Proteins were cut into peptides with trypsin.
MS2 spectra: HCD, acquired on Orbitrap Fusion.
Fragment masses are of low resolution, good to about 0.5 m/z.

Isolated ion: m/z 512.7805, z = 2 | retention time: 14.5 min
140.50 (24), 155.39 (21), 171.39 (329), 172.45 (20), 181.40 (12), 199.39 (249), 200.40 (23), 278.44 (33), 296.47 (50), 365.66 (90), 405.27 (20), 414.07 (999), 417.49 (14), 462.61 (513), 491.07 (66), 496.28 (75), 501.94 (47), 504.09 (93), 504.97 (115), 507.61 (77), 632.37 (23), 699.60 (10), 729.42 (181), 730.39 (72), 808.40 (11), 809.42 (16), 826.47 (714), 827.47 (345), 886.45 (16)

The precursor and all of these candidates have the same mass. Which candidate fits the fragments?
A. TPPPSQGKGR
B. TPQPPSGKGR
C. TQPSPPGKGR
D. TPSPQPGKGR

Candidate A. The matched b and y ions number 9 for A, 6 for B, 3 for C and 5 for D.

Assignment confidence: high, 99%
Marked peaks: 414.07: y8 2+ | 826.47: y8 | 462.61: y9 2+ | 827.47: y8 isotope | 729.42: y7 | 504.09: p-H2O 2+ | 365.66: y7 2+ | 730.39: y7 isotope | 632.37: y6 | 809.42: y8-NH3